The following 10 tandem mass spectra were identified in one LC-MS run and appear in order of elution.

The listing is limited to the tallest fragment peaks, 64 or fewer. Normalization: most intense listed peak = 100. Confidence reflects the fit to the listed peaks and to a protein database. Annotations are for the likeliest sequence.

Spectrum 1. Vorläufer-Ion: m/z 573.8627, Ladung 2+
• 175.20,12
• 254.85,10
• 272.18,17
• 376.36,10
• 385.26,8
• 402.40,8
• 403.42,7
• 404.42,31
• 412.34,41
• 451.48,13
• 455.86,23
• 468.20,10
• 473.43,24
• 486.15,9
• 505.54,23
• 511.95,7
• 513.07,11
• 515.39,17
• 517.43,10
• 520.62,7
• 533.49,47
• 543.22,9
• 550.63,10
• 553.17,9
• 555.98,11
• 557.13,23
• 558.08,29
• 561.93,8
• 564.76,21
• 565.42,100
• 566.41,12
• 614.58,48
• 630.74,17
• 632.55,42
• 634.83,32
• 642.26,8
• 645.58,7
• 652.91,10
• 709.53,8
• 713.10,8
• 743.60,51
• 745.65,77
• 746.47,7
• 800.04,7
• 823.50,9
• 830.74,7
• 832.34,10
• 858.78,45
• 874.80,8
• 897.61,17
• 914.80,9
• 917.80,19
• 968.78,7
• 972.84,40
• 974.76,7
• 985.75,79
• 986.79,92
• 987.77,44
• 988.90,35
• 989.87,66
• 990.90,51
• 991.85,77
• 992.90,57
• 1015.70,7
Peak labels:
mz,ion
175.20,y1
402.40,y3
614.58,y5
743.60,y6
404.42,b1
533.49,b2
632.55,b3
745.65,b4
858.78,b5
972.84,b6
376.36,a1
505.54,a2
830.74,a5
515.39,y4 or b2-18
746.47,b4 M+1
Rank 1: (tmtpro)-VEVLINR (secure)
Elemental formula: C45[13C]7H92N12[15N]2O14 | Error: +1.3 ppm | Organism: Homo sapiens

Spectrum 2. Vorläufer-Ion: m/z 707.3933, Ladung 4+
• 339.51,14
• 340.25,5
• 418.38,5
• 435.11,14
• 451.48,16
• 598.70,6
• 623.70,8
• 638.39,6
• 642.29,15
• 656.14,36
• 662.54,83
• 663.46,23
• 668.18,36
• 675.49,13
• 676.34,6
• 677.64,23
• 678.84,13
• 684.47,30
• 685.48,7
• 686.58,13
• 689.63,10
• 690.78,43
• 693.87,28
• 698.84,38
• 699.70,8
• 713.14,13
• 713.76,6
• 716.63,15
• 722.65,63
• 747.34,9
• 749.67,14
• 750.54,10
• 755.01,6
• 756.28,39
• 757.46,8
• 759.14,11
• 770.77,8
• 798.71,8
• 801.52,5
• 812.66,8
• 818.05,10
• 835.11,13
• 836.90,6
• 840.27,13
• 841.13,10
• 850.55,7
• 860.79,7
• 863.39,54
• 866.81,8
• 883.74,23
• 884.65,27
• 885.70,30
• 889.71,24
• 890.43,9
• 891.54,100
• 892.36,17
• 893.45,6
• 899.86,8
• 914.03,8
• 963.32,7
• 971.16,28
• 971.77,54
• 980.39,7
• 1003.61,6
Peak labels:
mz,ion
451.48,y1
662.54,y3
749.67,y4
759.14,y11^2
598.70,b5^2
656.14,b6^2
756.28,b8^2
840.27,b10^2
971.16,b12^2
722.65,b14^3
663.46,y3 M+1
Rank 1: (tmtpro)-ELSK(tmtpro)EDLSPAFDHSPNK(tmtpro) (secure)
Elemental formula: C107[13C]21H203N25[15N]6O39 | Error: +2.1 ppm | Organism: Homo sapiens

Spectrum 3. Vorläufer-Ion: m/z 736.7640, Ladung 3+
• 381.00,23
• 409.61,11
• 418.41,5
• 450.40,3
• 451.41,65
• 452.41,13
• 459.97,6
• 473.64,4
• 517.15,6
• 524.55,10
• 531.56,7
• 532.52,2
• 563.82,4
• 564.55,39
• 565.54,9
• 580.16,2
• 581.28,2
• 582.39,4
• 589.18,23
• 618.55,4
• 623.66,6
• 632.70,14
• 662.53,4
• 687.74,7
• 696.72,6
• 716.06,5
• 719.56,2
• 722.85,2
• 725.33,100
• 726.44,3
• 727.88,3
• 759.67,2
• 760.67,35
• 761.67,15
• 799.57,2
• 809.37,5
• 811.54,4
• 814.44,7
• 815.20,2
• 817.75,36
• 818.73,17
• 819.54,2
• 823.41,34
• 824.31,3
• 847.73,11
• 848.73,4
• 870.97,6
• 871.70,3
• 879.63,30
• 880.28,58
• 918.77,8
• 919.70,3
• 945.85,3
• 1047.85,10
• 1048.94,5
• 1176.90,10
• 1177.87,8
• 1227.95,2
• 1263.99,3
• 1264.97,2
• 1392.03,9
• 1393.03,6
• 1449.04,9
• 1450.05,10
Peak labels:
mz,ion
451.41,y1
564.55,y2
760.67,y4
381.00,y4^2
817.75,y5
409.61,y5^2
945.85,y6
473.64,y6^2
517.15,y7^2
418.41,b1
531.56,b2
618.55,b3
719.56,b4
847.73,b5
918.77,b6
1047.85,b7
524.55,b7^2
1176.90,b8
589.18,b8^2
1263.99,b9
632.70,b9^2
1392.03,b10
696.72,b10^2
1449.04,b11
725.33,b11^2
823.41,b13^2
879.63,b14^2
580.16,b8-18^2
623.66,b9-18^2
687.74,b10-18^2
452.41,y1 M+1
532.52,b2 M+1
565.54,y2 M+1
761.67,y4 M+1
818.73,y5 M+1
848.73,b5 M+1
919.70,b6 M+1
1048.94,b7 M+1
1177.87,b8 M+1
1264.97,b9 M+1
1393.03,b10 M+1
1450.05,b11 M+1
Rank 1: (tmtpro)-LLSTQAEESQGPVLK(tmtpro) (secure)
Elemental formula: C85[13C]14H168N20[15N]4O31 | Error: +2.0 ppm | Organism: Homo sapiens

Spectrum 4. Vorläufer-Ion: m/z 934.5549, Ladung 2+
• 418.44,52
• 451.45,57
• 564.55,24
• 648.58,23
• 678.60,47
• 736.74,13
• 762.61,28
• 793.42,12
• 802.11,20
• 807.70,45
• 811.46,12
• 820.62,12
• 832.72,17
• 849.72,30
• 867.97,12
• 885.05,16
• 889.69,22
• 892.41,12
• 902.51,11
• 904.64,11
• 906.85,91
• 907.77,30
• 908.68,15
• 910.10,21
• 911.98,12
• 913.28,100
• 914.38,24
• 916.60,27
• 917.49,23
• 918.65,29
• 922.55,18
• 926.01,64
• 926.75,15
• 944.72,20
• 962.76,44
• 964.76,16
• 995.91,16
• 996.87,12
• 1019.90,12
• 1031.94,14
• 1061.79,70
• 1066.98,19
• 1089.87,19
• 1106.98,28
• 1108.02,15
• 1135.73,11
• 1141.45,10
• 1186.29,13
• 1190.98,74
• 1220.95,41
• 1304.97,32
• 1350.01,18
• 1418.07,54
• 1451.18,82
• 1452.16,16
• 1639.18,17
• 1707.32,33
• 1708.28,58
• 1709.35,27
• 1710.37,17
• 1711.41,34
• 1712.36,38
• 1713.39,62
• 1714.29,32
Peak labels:
mz,ion
451.45,y1
564.55,y2
678.60,y3
807.70,y4
906.85,y5
1019.90,y6
1106.98,y7
1220.95,y8
1350.01,y9
1451.18,y10
418.44,b1
648.58,b3
762.61,b4
849.72,b5
962.76,b6
1061.79,b7
1190.98,b8
1304.97,b9
1418.07,b10
889.69,y5-17
1089.87,y7-17
832.72,b5-17
944.72,b6-18
926.01,parent-18^2
907.77,y5 M+1
1108.02,y7 M+1
1452.16,y10 M+1
Rank 1: (tmtpro)-ITENSIVENLK(tmtpro) (secure)
Elemental formula: C70[13C]14H144N16[15N]4O26 | Error: +2.2 ppm | Organism: Homo sapiens

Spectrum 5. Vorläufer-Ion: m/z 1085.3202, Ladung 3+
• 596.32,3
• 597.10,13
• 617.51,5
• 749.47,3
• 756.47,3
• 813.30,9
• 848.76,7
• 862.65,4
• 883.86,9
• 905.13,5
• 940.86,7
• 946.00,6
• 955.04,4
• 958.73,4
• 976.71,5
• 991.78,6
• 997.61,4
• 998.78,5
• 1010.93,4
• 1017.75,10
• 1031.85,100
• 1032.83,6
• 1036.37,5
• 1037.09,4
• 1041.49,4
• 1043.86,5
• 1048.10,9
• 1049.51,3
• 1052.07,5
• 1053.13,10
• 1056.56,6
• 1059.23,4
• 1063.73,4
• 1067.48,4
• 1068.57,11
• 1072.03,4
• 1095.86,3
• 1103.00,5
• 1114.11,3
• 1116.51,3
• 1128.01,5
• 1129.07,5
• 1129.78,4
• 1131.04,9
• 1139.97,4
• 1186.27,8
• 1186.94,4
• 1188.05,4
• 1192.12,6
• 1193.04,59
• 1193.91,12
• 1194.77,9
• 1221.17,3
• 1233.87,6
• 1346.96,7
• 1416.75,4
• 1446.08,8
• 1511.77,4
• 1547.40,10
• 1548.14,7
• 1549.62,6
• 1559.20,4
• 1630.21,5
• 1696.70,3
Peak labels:
mz,ion
883.86,y2
1095.86,y4
1193.04,y5
597.10,y5^2
813.30,y6^2
848.76,y7^2
955.04,y9^2
862.65,b5
991.78,b6
1233.87,b8
1346.96,b9
1446.08,b10
1559.20,b11
1630.21,b12
1031.85,b13^2
1129.07,b15^2
1193.91,y5 M+1
Rank 1: (tmtpro)-EIEGEEIEIVLAK(tmtpro)PPDK(tmtpro)K(tmtpro) (secure)
Elemental formula: C123[13C]28H253N25[15N]8O43 | Error: +1.9 ppm | Organism: Homo sapiens

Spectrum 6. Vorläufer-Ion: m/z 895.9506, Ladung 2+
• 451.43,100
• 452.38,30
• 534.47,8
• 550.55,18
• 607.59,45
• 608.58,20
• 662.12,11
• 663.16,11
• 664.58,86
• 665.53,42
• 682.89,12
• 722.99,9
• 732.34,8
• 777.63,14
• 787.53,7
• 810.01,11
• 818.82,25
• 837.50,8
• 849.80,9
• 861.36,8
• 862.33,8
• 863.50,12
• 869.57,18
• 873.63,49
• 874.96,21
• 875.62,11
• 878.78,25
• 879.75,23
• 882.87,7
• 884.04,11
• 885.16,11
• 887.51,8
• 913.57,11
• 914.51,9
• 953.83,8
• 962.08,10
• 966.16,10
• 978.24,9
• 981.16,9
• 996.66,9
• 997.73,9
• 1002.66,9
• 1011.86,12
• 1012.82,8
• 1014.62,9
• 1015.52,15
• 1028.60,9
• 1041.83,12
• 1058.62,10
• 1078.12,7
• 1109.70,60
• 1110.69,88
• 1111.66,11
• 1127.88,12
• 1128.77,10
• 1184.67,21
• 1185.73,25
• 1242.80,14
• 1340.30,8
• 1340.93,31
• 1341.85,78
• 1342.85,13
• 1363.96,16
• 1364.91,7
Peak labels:
mz,ion
451.43,y1
550.55,y2
607.59,y3
664.58,y4
777.63,y5
878.78,y6
1041.83,y7
534.47,b4
913.57,b7
1014.62,b8
1184.67,b10
1340.93,b12
732.34,b6-18
1109.70,b9-18
452.38,y1 M+1
608.58,y3 M+1
665.53,y4 M+1
Rank 1: (ac)-SSMWSEYTIGGVK(tmtpro) (secure)
Elemental formula: C74[13C]7H124N16[15N]2O25S | Error: -0.8 ppm | Organism: Homo sapiens

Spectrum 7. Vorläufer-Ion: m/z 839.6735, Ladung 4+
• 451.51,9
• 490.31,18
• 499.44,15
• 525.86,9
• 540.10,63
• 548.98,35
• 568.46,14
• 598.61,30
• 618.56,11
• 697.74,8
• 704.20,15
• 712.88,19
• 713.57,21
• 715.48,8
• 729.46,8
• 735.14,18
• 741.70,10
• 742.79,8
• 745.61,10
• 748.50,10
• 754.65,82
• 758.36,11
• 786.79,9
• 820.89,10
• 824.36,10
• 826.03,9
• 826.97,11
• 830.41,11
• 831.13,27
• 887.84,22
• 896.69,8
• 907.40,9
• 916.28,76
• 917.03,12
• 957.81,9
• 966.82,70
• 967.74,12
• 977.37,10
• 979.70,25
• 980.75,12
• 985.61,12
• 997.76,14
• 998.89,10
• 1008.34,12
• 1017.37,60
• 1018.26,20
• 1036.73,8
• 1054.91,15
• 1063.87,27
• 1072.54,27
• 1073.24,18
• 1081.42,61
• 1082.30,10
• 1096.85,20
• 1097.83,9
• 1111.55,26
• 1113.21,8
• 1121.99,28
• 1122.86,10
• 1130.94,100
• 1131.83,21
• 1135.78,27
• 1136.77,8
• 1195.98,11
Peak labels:
mz,ion
568.46,y9^2
916.28,y15^2
966.82,y16^2
1017.37,y17^2
1081.42,y18^2
1130.94,y19^2
618.56,b3
896.69,b5
548.98,b7^2
598.61,b8^2
Rank 1: (tmtpro)-ILSYDTVVQTTGDSWHIPYDEDLVER (secure)
Elemental formula: C144[13C]7H228N34[15N]2O50 | Error: +2.0 ppm | Organism: Homo sapiens

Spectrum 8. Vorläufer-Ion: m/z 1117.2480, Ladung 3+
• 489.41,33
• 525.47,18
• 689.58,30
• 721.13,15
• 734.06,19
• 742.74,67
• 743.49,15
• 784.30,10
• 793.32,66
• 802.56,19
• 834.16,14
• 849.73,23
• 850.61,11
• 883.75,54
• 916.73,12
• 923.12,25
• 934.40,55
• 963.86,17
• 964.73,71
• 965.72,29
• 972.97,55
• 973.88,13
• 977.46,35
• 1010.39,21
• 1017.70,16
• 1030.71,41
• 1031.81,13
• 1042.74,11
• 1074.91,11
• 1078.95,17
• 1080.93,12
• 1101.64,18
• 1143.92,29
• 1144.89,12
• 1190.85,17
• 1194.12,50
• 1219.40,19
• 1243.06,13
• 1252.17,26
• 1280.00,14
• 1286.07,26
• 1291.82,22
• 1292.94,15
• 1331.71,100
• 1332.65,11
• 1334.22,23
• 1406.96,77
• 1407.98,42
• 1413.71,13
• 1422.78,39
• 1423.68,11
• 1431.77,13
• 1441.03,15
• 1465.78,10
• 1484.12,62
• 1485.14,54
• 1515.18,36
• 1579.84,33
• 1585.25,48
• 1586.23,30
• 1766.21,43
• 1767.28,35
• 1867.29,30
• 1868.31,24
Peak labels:
mz,ion
489.41,y4
689.58,y6
802.56,y7
916.73,y8
1030.71,y9
1143.92,y10
1243.06,y11
1484.12,y14
742.74,y14^2
1585.25,y15
793.32,y15^2
972.97,y18^2
1080.93,y20^2
1413.71,y26^2
525.47,b2
849.73,b5
964.73,b6
1190.85,b8
1291.82,b9
1406.96,b10
1766.21,b13
1867.29,b14
934.40,b14^2
784.30,y15-18^2
963.86,y18-18^2
850.61,b5 M+1
965.72,b6 M+1
1031.81,y9 M+1
1144.89,y10 M+1
1292.94,b9 M+1
1407.98,b10 M+1
1485.14,y14 M+1
1586.23,y15 M+1
1767.28,b13 M+1
1868.31,b14 M+1
Rank 1: (tmtpro)-GYPNIDPETDPYVTPGSVINNLSINTVR (secure)
Elemental formula: C142[13C]7H234N36[15N]2O49 | Error: +1.8 ppm | Organism: Homo sapiens

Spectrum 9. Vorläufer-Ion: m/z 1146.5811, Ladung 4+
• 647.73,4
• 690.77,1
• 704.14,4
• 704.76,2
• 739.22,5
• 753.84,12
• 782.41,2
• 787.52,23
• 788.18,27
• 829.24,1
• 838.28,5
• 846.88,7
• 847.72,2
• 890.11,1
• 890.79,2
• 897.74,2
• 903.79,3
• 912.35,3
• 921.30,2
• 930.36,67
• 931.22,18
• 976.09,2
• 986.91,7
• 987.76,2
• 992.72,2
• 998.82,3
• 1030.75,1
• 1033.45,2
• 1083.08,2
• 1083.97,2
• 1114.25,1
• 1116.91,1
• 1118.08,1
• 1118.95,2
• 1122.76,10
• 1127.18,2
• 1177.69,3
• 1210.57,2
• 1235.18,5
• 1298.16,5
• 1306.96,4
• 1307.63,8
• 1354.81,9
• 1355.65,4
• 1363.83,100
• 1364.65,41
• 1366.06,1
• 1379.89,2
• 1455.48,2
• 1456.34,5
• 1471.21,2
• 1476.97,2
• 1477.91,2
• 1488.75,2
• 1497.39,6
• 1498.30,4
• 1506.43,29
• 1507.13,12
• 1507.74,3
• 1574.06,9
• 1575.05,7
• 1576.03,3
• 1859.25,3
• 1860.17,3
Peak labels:
mz,ion
787.52,y13^2
930.36,y16^2
704.14,b10^2
753.84,b11^2
1306.96,b23^2
Rank 1: (tmtpro)-RPAVLPLLELVGESGNNTSTDGSLPSTPPPAEEEEDELYR (probable)
Elemental formula: C192[13C]7H317N49[15N]2O72 | Error: +1.4 ppm | Organism: Homo sapiens

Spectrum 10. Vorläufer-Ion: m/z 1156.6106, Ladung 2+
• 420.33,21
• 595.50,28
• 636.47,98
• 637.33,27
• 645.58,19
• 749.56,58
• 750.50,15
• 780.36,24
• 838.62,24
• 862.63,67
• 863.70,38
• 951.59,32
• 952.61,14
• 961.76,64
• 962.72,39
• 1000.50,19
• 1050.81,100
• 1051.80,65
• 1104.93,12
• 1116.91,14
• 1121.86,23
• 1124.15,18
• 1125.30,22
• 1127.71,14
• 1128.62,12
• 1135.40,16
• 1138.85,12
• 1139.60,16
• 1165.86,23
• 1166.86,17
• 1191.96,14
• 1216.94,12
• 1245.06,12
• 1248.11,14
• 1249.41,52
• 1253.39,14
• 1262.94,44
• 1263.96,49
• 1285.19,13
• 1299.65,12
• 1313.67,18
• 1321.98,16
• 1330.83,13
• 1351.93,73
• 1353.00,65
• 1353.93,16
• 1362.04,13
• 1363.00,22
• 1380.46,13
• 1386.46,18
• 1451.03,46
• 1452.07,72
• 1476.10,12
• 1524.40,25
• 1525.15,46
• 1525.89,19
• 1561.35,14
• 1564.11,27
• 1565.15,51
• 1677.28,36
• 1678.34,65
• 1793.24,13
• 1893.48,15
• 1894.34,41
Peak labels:
mz,ion
595.50,y5
838.62,y7
951.59,y8
1050.81,y9
1165.86,y10
1351.93,y11
1451.03,y12
1564.11,y13
1677.28,y14
420.33,b1
636.47,b3
749.56,b4
862.63,b5
961.76,b6
1262.94,b8
1362.04,b9
637.33,b3 M+1
750.50,b4 M+1
863.70,b5 M+1
952.61,y8 M+1
962.72,b6 M+1
1051.80,y9 M+1
1166.86,y10 M+1
1353.00,y11 M+1
Rank 1: (tmtpro)-DTDIIVWDVINESGLYR (secure)
Elemental formula: C98[13C]7H163N23[15N]2O33 | Error: +2.0 ppm | Organism: Homo sapiens

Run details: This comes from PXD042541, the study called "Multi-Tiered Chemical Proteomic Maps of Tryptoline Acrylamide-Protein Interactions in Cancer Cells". Taxonomy: Homo sapiens. Sample details: strain: Ramos; material: cells. The sample was digested using trypsin. The fragmentation method was CID. Low-resolution MS/MS; allow 0.5 m/z on fragment masses.